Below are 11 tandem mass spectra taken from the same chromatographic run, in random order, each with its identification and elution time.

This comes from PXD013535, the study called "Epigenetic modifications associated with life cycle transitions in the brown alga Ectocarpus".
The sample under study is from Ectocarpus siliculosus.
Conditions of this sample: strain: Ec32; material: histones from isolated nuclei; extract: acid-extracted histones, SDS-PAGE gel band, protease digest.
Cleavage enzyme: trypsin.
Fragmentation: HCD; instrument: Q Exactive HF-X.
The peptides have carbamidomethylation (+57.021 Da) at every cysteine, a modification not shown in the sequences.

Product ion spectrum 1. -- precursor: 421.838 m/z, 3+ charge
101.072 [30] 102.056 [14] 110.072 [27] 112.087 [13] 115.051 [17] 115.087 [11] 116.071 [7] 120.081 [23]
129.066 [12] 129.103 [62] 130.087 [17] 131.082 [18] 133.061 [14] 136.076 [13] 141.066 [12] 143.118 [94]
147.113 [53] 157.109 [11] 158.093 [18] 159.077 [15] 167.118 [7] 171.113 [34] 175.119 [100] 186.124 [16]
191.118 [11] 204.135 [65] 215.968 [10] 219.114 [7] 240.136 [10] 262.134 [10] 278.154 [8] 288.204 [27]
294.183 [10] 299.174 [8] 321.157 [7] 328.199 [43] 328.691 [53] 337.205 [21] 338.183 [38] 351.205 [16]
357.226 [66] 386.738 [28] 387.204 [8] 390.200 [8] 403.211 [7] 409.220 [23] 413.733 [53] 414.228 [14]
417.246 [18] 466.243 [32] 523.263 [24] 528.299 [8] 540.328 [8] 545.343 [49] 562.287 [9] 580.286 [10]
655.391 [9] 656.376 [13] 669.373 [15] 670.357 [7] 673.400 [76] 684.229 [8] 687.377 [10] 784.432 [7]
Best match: DSHDDGGGGGAYR
Confidence in the match: 99%
Lower-ranked matches: none close
Assignments:
imm. H 110.072
imm. R-NH3 112.087
imm. Y 136.076
y1-H2O 157.109
y1-NH3 158.093
y1 175.119
y5++ 262.134
y2-NH3 321.157
y2 338.183
y3 409.220
y4 466.243
y5 523.263
y6 580.286
b7 684.229
Elution time: 17.8 minutes

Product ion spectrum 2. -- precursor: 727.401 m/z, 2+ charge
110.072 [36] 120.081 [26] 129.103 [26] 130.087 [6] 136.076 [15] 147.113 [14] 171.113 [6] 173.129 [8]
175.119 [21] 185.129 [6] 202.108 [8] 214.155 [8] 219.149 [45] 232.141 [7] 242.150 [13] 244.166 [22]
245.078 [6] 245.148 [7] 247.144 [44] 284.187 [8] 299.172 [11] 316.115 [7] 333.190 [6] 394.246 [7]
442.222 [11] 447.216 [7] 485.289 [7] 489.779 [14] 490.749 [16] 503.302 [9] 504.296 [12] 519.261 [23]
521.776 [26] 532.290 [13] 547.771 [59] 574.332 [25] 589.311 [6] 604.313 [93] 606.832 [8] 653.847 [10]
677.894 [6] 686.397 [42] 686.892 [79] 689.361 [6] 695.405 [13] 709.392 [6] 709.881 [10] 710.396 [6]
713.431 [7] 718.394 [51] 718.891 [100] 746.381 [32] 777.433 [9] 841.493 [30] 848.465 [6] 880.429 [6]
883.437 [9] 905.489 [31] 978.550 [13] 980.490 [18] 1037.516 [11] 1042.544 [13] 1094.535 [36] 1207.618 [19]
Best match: QLGLHGASVVIM[Oxidation]GR
Confidence in the match: 99%
Lower-ranked matches: none close
Assignments:
imm. H 110.072
y1 175.119
a2 214.155
y2 232.141
b2 242.150
b3 299.172
b4-H2O 394.246
y10-CH4SO++ 489.779
y10++ 521.776
b5-NH3 532.290
b6-NH3 589.311
y12++ 606.832
prec-CH4SO++ 695.405
y7-CH4SO 713.431
prec-H2O++ 718.394
prec-NH3++ 718.891
y7 777.433
y9-CH4SO 841.493
y8 848.465
y9 905.489
y10-CH4SO 978.550
y10 1042.544
Probable second peptide in the scan: FVIGGPHGDAGLTGR/2 at m/z 727.38, with b2 247.144, y3 333.190, y6 574.332, y7 689.361, y8 746.381, b9 880.429, y9 883.437, y10 980.490, y11 1037.516, y12 1094.535, y13 1207.618
Elution time: 46.4 minutes

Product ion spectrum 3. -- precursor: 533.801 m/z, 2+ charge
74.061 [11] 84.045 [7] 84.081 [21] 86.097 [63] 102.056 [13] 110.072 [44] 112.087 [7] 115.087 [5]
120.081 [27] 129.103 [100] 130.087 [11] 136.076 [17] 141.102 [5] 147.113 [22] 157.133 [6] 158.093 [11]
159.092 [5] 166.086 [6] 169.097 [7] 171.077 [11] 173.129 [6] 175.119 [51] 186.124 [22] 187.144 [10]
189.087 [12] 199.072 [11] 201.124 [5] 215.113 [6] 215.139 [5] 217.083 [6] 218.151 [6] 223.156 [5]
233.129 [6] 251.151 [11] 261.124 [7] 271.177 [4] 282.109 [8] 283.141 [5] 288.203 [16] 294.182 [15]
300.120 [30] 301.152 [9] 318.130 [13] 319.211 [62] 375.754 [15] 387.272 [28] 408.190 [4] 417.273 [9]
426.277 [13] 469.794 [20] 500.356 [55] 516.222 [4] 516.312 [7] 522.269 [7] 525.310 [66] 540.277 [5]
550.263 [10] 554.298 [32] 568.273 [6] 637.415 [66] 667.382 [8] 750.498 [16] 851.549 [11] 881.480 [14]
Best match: GKDVLPYFK
Confidence in the match: 99%
Lower-ranked matches: none close
Assignments:
imm. K-NH3 84.081
imm. L/I 86.097
imm. F 120.081
y1-H2O 129.103
y1-NH3 130.087
imm. Y 136.076
y1 147.113
b2-NH3 169.097
b2 186.124
b3-H2O 283.141
y2 294.182
b3 301.152
int PYF 408.190
y4 554.298
y5 667.382
y7 881.480
Elution time: 45.5 minutes

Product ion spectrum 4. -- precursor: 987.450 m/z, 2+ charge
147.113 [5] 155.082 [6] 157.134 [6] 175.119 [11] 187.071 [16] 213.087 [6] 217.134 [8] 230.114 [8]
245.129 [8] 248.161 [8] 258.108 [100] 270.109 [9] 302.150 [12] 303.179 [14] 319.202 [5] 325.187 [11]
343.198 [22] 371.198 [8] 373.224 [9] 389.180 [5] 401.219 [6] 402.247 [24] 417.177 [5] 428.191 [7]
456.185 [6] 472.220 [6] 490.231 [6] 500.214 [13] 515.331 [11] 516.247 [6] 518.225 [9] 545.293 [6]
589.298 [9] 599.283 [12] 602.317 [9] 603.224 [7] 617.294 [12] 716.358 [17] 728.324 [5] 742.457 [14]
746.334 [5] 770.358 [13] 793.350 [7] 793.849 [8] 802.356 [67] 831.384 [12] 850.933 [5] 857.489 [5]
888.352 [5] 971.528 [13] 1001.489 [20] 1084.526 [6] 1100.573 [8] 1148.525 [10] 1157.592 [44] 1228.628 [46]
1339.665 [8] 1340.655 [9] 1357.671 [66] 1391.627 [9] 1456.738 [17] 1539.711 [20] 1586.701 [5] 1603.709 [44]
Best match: ADAIPDGWM[Oxidation]GLDNGPEATK
Confidence in the match: 99%
Lower-ranked matches: none close
Assignments:
y1 147.113
b2 187.071
a3 230.114
y2 248.161
b3 258.108
int PDG 270.109
y3 319.202
int PDGW 456.185
y5 545.293
y6 602.317
int PDGWM[Oxidation] 603.224
y7 716.358
y15-CH4SO++ 770.358
y15-H2O++ 793.350
y15-NH3++ 793.849
y15++ 802.356
y8 831.384
y10 1001.489
y11-CH4SO 1084.526
y11 1148.525
y13 1391.627
y15-CH4SO 1539.711
y15 1603.709
Elution time: 66.5 minutes

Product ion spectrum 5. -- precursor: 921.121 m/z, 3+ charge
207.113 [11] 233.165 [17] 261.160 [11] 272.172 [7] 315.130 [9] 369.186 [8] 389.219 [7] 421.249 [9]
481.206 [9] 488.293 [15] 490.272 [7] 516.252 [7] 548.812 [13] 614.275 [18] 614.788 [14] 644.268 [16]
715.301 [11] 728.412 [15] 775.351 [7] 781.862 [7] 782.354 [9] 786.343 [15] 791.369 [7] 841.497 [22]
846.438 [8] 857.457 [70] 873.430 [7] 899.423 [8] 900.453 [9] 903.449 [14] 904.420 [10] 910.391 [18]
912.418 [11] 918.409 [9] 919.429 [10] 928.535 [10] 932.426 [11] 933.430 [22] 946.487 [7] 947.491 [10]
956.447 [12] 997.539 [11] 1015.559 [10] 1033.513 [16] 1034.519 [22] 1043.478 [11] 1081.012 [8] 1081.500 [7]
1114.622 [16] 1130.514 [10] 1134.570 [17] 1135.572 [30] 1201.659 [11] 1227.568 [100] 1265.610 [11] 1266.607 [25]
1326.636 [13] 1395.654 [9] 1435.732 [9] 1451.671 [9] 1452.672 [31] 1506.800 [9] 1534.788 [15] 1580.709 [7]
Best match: RSGSIINISSVSSM[Oxidation]VPSSGLAAYCSSK
Confidence in the match: 99%
Lower-ranked matches: none close
Assignments:
b8++ 421.249
y4 481.206
b11-H2O++ 548.812
y5 644.268
y6 715.301
b7 728.412
y7 786.343
b8 841.497
y8 899.423
b18++ 903.449
b9 928.535
y9 956.447
b10-H2O 997.539
b10 1015.559
y10 1043.478
b11 1114.622
y11 1130.514
b12 1201.659
y12 1227.568
y13 1326.636
b14 1435.732
a15 1506.800
b15 1534.788
Elution time: 66.2 minutes

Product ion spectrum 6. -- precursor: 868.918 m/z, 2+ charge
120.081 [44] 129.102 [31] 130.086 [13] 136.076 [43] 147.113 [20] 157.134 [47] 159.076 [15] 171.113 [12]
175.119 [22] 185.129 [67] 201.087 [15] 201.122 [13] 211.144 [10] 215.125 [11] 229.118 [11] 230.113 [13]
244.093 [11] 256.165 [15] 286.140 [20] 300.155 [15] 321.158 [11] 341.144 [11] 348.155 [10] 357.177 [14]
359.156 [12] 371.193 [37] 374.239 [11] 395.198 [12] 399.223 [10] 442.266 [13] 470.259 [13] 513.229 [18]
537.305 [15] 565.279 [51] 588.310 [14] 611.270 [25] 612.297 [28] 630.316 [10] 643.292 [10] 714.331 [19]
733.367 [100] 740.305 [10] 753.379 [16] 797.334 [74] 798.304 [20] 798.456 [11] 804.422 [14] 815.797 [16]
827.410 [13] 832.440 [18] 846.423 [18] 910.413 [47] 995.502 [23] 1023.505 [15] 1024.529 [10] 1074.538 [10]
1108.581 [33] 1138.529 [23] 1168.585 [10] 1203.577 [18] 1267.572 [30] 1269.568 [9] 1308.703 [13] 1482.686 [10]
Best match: ALADVEDILGESEM[Oxidation]TK
Confidence in the match: 99%
Lower-ranked matches: none close
Assignments:
y1-H2O 129.102
y1-NH3 130.086
y1 147.113
a2 157.134
b2 185.129
b3 256.165
int ADV 286.140
int LAD 300.155
b4 371.193
y3 395.198
int LADV 399.223
a5 442.266
b5 470.259
y5 611.270
b7 714.331
y7 797.334
b8 827.410
y8-CH4SO 846.423
y8 910.413
y9 1023.505
y10-CH4SO 1074.538
y10 1138.529
y11-CH4SO 1203.577
y11 1267.572
Elution time: 74.9 minutes

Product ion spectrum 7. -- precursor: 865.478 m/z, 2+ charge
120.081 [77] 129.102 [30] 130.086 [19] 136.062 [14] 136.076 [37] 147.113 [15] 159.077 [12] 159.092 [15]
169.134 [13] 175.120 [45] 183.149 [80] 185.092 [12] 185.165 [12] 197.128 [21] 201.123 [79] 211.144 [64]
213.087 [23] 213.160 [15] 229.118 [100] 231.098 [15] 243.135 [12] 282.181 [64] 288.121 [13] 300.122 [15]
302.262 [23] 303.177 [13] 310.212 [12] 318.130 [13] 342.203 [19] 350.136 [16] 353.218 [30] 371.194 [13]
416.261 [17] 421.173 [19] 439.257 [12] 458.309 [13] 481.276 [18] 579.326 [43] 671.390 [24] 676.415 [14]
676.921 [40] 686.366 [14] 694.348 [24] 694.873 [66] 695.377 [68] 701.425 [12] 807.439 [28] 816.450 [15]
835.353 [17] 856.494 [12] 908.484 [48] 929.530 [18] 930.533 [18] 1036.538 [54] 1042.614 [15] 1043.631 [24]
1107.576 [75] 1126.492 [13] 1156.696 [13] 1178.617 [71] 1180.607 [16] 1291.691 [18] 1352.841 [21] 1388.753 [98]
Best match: DLLPLAAQTIDYLQR
Confidence in the match: 99%
Lower-ranked matches: none close
Assignments:
imm. Y 136.076
y1 175.120
int LP-CO 183.149
a2 201.123
int LP 211.144
b2 229.118
int PLA 282.181
y2 303.177
b3 342.203
int PLAA 353.218
y3 416.261
b4 439.257
int PLAAQ 481.276
y4 579.326
y12-NH3++ 686.366
y5 694.348
y12++ 694.873
y12++ 13C 695.377
y6 807.439
y7 908.484
y8 1036.538
y9 1107.576
y10 1178.617
y11 1291.691
y12 1388.753
Elution time: 97.8 minutes

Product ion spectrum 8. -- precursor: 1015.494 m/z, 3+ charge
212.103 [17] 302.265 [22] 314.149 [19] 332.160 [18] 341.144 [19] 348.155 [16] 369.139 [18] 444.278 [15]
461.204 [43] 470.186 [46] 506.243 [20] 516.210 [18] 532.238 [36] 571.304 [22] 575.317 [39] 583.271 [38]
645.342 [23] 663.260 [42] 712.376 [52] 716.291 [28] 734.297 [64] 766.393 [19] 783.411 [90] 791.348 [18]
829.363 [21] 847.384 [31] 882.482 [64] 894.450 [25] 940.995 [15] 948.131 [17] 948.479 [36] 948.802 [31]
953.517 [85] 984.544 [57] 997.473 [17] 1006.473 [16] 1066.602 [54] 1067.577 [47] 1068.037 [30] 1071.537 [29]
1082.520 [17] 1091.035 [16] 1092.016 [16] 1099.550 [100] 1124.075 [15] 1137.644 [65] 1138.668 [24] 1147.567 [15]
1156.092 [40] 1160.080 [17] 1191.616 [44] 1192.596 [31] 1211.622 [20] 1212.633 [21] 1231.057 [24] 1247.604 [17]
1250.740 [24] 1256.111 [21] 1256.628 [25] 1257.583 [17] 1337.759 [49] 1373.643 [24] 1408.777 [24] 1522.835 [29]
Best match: SDPSFEALGNM[Oxidation]DELNASLALAVAHSELAR
Confidence in the match: 99%
Lower-ranked matches: none close
Assignments:
int PSF-H2O 314.149
int PSF 332.160
int FEA 348.155
b4-H2O 369.139
int PSFE 461.204
b5-H2O 516.210
int PSFEA 532.238
y5 575.317
b6 663.260
y6 712.376
b7-H2O 716.291
b7 734.297
y7-NH3 766.393
y7 783.411
b8 847.384
y8 882.482
y9 953.517
y10 1066.602
y21-NH3++ 1091.035
y21++ 1099.550
y11 1137.644
y22-NH3++ 1147.567
y22++ 1156.092
y23++ 1191.616
y24-NH3++ 1247.604
y13 1337.759
y15 1522.835
Elution time: 91.4 minutes

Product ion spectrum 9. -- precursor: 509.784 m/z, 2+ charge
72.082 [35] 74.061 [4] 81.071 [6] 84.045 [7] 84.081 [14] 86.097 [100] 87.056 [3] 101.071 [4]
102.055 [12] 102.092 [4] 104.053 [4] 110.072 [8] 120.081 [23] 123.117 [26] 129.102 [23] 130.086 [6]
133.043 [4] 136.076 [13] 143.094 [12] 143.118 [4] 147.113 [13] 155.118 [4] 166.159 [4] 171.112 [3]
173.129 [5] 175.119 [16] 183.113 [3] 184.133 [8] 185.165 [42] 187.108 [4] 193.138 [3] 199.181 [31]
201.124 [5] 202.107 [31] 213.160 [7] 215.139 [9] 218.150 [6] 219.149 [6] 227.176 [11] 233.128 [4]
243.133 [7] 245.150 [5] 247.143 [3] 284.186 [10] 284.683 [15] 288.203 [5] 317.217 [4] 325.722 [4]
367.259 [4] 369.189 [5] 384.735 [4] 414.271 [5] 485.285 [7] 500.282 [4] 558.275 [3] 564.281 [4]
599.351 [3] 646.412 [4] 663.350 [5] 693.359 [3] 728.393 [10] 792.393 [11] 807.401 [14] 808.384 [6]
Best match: LLEVM[Oxidation]ELR
Confidence in the match: 99%
Lower-ranked matches: none close
Assignments:
imm. V 72.082
imm. E-H2O 84.045
imm. L/I 86.097
imm. E 102.055
imm. M 104.053
y1 175.119
a2 199.181
b2 227.176
y2 288.203
y4-CH4SO 500.282
y4 564.281
y5-CH4SO 599.351
y5 663.350
y6-CH4SO 728.393
y6 792.393
Elution time: 52.0 minutes

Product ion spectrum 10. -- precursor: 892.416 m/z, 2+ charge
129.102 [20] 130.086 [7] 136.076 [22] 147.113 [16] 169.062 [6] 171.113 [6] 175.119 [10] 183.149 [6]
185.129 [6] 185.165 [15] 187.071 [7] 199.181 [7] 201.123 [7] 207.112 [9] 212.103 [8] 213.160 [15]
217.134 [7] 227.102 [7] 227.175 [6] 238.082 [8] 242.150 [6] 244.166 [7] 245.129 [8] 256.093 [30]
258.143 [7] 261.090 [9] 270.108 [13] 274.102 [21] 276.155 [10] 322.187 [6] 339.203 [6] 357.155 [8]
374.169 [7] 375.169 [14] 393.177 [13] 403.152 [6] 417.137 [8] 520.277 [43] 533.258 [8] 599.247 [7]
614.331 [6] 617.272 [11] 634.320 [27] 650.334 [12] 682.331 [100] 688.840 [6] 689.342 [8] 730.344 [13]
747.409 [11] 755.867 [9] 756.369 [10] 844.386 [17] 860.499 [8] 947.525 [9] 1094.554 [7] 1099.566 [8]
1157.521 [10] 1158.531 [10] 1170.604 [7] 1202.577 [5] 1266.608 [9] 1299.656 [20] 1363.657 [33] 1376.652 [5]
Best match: EGSFPGDM[Oxidation]SLINPFEK
Confidence in the match: 99%
Lower-ranked matches: none close
Assignments:
y1-H2O 129.102
y1-NH3 130.086
y1 147.113
b2-H2O 169.062
b2 187.071
int LI-CO 199.181
int SL 201.123
int NP 212.103
int FP-CO 217.134
int LI 227.175
int FP 245.129
b3-H2O 256.093
y2-H2O 258.143
int PGD 270.108
b3 274.102
y2 276.155
int PFE 374.169
y4 520.277
y5 634.320
y12-CH4SO++ 650.334
y12++ 682.331
y6 747.409
y13++ 755.867
y13++ 13C 756.369
y8 947.525
y9 1094.554
y11 1266.608
y12-CH4SO 1299.656
y12 1363.657
Elution time: 77.7 minutes

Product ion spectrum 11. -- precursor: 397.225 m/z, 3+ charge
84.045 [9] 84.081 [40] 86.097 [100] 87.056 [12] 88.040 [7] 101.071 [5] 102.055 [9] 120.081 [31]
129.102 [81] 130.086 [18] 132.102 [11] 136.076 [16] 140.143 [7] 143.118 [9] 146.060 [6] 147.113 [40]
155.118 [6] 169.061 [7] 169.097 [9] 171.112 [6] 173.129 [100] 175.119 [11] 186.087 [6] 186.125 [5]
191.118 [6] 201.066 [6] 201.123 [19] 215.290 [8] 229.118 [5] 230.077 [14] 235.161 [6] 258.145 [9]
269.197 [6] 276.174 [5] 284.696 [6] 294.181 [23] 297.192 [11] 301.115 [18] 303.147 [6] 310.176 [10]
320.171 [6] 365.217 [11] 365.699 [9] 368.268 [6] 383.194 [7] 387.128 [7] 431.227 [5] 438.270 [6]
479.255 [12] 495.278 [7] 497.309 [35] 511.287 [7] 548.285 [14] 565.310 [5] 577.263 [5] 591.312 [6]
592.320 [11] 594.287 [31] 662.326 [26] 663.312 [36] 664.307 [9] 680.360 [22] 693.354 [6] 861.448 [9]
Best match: SLKPAVDNAFK
Confidence in the match: 99%
Lower-ranked matches: none close
Assignments:
imm. K-NH3 84.081
imm. L/I 86.097
imm. N 87.056
imm. D 88.040
imm. F 120.081
y1-H2O 129.102
y1-NH3 130.086
int AV-CO 143.118
y1 147.113
int PA 169.097
int AV 171.112
a2 173.129
int NA 186.087
b2 201.123
int DN 230.077
y2 294.181
int KPA 297.192
int DNA 301.115
y3 365.217
int PAVD 383.194
y8++ 431.227
y4 479.255
y9++ 495.278
b5 497.309
y5-NH3 577.263
y5 594.287
y6 693.354
y8 861.448
Elution time: 34.9 minutes